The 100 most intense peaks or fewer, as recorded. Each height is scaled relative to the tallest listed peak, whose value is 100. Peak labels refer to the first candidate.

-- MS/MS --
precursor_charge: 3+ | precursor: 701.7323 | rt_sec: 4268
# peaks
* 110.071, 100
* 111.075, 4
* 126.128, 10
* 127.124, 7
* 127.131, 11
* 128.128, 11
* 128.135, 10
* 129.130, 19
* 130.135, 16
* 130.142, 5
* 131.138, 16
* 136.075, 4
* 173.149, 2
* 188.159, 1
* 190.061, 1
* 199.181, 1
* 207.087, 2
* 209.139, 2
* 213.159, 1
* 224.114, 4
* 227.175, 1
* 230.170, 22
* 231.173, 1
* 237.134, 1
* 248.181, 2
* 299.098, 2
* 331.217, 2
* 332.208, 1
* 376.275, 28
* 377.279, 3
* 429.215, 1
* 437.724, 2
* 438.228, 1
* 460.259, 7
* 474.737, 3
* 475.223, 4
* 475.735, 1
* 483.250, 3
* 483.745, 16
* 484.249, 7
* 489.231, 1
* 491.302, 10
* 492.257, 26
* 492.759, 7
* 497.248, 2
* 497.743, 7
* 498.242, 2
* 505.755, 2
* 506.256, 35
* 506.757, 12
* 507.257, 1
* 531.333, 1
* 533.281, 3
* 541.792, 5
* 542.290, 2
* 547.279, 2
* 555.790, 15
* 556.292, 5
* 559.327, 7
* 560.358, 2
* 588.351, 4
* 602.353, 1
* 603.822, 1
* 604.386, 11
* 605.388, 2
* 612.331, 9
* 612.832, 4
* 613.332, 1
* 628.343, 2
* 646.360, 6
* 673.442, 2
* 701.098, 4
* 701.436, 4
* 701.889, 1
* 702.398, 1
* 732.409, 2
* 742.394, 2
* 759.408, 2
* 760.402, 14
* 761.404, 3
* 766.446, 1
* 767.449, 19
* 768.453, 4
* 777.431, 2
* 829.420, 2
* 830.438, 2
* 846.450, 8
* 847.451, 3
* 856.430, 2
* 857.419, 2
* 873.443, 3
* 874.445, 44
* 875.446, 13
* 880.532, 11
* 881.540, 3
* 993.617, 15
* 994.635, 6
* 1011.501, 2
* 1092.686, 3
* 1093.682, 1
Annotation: 376.275 y1 +K(+229.16), 491.302 y2 +D, 604.386 y3 +L, 767.449 y4 +Y, 880.532 y5 +I, 993.617 y6 +L, 1092.686 y7 +V, 331.217 b1 +(+229.16)-T, 460.259 b2 +E, 559.327 b3 +V, 646.360 b4 +S, 760.402 b5 +N, 874.445 b6 +N, 1011.501 b7 +H, 506.256 b7^2+, 555.790 b8^2+ +V, 612.331 b9^2+ +L, 628.343 b4-H2O, 742.394 b5-H2O, 856.430 b6-H2O, 857.419 b6-NH3, 497.248 b7-H2O^2+, 497.743 b7-NH3^2+, 547.279 b8-NH3^2+, 603.822 b9-NH3^2+, 531.333 a3, 732.409 a5, 846.450 a6, 199.181 internal LI-CO, 209.139 internal HV-CO, 213.159 internal VL, 227.175 internal LI, 237.134 internal HV, 110.071 immonium H, 136.075 immonium Y, 230.170 intact tag, 126.128 reporter, 127.124 reporter, 127.131 reporter, 128.128 reporter, 128.135 reporter, 129.130 reporter, 130.135 reporter, 130.142 reporter, 131.138 reporter, 111.075 immonium H M+1, 231.173 intact tag M+1, 377.279 y1 M+1, 498.242 b7-NH3^2+ M+1, 506.757 b7^2+ M+1, 507.257 b7^2+ M+2, 556.292 b8^2+ M+1, 605.388 y3 M+1, 612.832 b9^2+ M+1, 613.332 b9^2+ M+2, 761.404 b5 M+1, 768.453 y4 M+1, 847.451 a6 M+1, 875.446 b6 M+1, 881.540 y5 M+1, 1093.682 y7 M+1
Best candidate: (+229.16)-TEVSNNHVLIYLDK(+229.16) [0.99]
PTMs: a TMT 6/10/11-plex tag on the N-terminus and a TMT 6/10/11-plex tag on K14
Formula: C89[13C]8H157N21[15N]2O28
Error: -1.3 ppm
Explained intensity: 81%
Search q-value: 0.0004
Measured neutral mass: 2102.175 Da
Order not shown by the fragments: none

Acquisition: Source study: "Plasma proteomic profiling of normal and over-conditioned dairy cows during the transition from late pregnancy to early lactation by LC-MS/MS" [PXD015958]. Species of origin: Bos taurus. Conditions of this sample: strain: Holstein; material: blood plasma. Enzyme: trypsin. The instrument used was Q Exactive Plus.